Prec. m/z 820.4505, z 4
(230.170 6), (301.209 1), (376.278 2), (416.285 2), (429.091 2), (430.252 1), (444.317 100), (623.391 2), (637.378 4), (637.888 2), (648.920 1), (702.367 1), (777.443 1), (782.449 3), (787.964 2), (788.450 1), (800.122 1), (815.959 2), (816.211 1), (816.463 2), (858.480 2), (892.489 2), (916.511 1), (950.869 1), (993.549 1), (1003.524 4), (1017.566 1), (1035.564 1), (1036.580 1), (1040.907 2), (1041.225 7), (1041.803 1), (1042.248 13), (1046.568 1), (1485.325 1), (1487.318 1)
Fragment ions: 376.278 y1, 782.449 y9(2+), 1003.524 y13(2+), 788.450 y14(3+), 993.549 y20(3+), 301.209 b1, 430.252 b2, 702.367 b5, 916.511 b7, 637.378 b8(2+), 858.480 b12(2+), 777.443 b15(3+), 892.489 b18(3+), 815.959 parent-H2O(4+), 816.211 parent-NH3(4+), 816.463 parent-NH3(4+) isotope
Assignment: (tmt)-AEGQSLTK(tmt)PETDK(tmt)EQESEVEK(tmt) (90%)
Chemical formula: C129[13C]16H240N30[15N]4O50
Calculated mass: 3277.7701 Da
Share of listed intensity explained: 16%
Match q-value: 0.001
Source protein: Nuclear autoantigenic sperm protein (Nasp, Q66HD3)
Residues: 159-179
Order not fixed by the main ion series: G3-S5, L6-T7, P9-D12, K13-Q15, E16-E18, V19-E20

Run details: This one is from Rattus norvegicus. Sample details: strain: INS-1E; material: cell lysate; medium: Krebs-Ringer bicarbonate HEPES buffer; multiplexed conditions: high glucose 16.7 mM and low glucose 2.5 mM at 5, 30 and 60 min. Proteins were digested with trypsin. Instrument = LTQ Orbitrap Elite.